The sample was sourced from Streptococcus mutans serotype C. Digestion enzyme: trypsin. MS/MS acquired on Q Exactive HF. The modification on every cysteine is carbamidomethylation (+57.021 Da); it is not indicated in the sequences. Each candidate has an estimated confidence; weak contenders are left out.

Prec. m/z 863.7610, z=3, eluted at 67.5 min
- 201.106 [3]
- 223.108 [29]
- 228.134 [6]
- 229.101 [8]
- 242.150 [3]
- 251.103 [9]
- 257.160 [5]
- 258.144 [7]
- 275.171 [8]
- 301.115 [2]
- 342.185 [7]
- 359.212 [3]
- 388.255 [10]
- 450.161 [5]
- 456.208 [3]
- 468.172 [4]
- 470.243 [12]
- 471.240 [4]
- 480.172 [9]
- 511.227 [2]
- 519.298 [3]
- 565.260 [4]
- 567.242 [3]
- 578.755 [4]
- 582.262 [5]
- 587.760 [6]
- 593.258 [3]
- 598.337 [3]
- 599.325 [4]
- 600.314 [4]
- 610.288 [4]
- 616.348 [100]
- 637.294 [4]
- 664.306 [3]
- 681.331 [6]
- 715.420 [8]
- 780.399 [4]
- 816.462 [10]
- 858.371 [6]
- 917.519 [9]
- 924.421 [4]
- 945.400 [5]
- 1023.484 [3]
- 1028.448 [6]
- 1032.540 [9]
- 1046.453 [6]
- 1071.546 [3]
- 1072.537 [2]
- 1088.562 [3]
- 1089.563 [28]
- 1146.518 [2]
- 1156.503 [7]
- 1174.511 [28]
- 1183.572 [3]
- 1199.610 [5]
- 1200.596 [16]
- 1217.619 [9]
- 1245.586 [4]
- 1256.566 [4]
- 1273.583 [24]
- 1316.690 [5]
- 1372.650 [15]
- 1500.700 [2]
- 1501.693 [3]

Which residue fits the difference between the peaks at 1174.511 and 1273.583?
The distance between the peaks is 99.072, which fits the residue mass of valine (V), 99.068.

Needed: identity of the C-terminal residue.
Lysine, i.e. K.

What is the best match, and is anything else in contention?
  SYNDIAGHSTQVVQGN[+0.9840]TTVPMLQK, 98%

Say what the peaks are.
201.106 -> internal PM-CO | 223.108 -> a2 | 228.134 -> internal QV | 229.101 -> internal PM | 242.150 -> internal LQ | 251.103 -> b2 | 257.160 -> y2-H2O | 258.144 -> y2-NH3 | 275.171 -> y2 | 301.115 -> internal QGN[+0.9840] | 342.185 -> internal PML | 388.255 -> y3 | 470.243 -> internal PMLQ | 480.172 -> b4 | 519.298 -> y4 | 565.260 -> a5 | 578.755 -> b11-H2O^2+ | 587.760 -> b11^2+ | 593.258 -> b5 | 599.325 -> y5-NH3 | 600.314 -> y11-H2O^2+ | 616.348 -> y5 | 637.294 -> b12^2+ | 715.420 -> y6 | 780.399 -> y22^3+ | 816.462 -> y7 | 858.371 -> b8 | 917.519 -> y8 | 945.400 -> b9 | 1028.448 -> b10-H2O | 1032.540 -> y9 | 1046.453 -> b10 | 1071.546 -> y10-H2O | 1072.537 -> y10-NH3 | 1089.563 -> y10 | 1146.518 -> a11 | 1156.503 -> b11-H2O | 1174.511 -> b11 | 1199.610 -> y11-H2O | 1200.596 -> y11-NH3 | 1217.619 -> y11 | 1245.586 -> a12 | 1273.583 -> b12 | 1316.690 -> y12 | 1372.650 -> b13 | 1500.700 -> b14 | 1501.693 -> b14 M+1